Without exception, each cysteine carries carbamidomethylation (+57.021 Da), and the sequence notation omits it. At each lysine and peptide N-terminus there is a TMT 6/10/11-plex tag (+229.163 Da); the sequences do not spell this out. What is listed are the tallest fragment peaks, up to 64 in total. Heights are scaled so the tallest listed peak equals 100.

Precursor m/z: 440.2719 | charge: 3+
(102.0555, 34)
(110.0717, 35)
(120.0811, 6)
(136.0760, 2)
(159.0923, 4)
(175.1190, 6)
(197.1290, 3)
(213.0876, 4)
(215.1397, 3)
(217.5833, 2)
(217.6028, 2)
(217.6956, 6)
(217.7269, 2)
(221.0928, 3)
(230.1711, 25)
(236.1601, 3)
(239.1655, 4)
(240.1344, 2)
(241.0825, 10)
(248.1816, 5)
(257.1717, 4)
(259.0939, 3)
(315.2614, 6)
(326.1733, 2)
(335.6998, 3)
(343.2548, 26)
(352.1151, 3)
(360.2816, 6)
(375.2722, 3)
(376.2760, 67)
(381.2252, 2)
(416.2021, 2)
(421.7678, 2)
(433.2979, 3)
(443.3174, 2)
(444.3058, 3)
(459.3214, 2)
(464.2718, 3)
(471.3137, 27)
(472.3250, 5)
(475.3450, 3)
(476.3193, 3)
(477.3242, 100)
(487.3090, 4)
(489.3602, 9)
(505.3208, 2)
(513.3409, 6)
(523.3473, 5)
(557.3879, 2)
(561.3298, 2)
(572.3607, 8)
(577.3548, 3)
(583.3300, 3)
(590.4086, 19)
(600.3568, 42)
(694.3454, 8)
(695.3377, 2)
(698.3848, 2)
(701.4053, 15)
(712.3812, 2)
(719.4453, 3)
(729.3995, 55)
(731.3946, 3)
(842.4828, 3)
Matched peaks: 376.2760 y1, 477.3242 y2, 239.1655 y2++, 590.4086 y3, 719.4453 y4, 343.2548 b1, 471.3137 b2, 600.3568 b3, 729.3995 b4, 842.4828 b5, 583.3300 b3-NH3, 315.2614 a1, 443.3174 a2, 572.3607 a3, 701.4053 a4, 197.1290 LT-H2O internal, 215.1397 LT internal, 241.0825 EE-H2O internal, 259.0939 EE internal, 102.0555 E immonium, 230.1711 cleaved tag
Sequences that fit:
- LQEELTK, probability 0.55
- LQEEITK, probability 0.45
Observed mass: 1317.794 Da

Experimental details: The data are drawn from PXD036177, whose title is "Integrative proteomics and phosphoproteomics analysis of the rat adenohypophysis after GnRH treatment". Organism(s): Rattus norvegicus. Sample details: material: adenohypophysis; multiplexed conditions: negative control and GnRH (gonadorelin) treated. The protease here was trypsin. The fragmentation method was HCD, and the measurements were made on Q Exactive HF.